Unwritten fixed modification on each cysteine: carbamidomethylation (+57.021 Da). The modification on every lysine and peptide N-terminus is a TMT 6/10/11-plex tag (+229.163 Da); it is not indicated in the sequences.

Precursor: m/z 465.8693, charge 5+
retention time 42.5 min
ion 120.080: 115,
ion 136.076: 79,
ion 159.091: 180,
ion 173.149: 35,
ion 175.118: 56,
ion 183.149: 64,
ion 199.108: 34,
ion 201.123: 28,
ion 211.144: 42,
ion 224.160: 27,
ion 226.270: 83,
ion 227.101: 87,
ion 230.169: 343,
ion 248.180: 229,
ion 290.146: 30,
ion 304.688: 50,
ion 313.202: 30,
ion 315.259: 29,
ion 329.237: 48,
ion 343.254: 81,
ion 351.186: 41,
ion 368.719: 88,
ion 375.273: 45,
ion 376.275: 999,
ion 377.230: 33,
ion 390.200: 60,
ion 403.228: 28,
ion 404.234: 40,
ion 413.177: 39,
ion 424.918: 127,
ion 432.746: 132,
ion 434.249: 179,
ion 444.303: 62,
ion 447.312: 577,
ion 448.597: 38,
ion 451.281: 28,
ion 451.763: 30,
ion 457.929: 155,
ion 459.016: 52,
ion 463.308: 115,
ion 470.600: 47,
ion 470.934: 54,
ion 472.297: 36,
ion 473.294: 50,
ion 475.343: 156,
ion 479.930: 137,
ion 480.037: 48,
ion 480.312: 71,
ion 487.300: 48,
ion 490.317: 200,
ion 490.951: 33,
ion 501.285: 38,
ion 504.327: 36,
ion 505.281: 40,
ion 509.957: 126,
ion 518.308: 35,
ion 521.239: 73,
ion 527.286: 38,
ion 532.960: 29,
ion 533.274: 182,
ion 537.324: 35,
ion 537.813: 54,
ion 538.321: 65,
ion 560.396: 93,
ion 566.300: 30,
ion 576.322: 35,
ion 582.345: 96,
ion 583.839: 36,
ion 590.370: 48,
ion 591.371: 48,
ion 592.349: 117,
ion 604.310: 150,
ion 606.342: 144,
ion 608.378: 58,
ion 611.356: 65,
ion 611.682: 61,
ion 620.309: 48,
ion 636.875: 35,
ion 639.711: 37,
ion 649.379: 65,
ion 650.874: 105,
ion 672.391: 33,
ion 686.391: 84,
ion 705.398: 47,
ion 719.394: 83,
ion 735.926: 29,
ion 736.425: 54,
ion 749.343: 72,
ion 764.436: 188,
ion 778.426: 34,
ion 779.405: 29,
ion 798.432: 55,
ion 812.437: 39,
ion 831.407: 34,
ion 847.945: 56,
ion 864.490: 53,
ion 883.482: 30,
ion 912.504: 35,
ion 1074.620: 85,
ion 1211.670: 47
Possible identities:
1. LHQQQPLHPEWAALAK (99%)
Monoisotopic mass: 2324.3159 Da; Mass error: -2.5 ppm; Explained intensity: 42%; Species: Homo sapiens; Measured neutral mass: 2324.310 Da
Ions assigned:
376.275 y(1) +K
447.312 y(2) +A
224.160 y(2)++
560.396 y(3) +L
343.254 b(1) +L
480.312 b(2) +H
608.378 b(3) +Q
304.688 b(3)++
736.425 b(4) +Q
368.719 b(4)++
864.490 b(5) +Q
432.746 b(5)++
1074.620 b(7) +PL
537.813 b(7)++
1211.670 b(8) +H
606.342 b(8)++
719.394 b(10)++ +PE
479.930 b(10)+++
812.437 b(11)++ +W
847.945 b(12)++ +A
883.482 b(13)++ +A
590.370 b(3)-H2O
315.259 a(1)
413.177 internal PEW
159.091 imm W
230.169 cleaved tag

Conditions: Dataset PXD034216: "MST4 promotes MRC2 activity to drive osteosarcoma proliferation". Taxon: Homo sapiens. Sample details: strain: SaOS-2; material: osteosarcoma cells; tmt mix: MST4 overexpression and empty vector control, three replicates each. Protease: trypsin. Instrument: Orbitrap Fusion, HCD.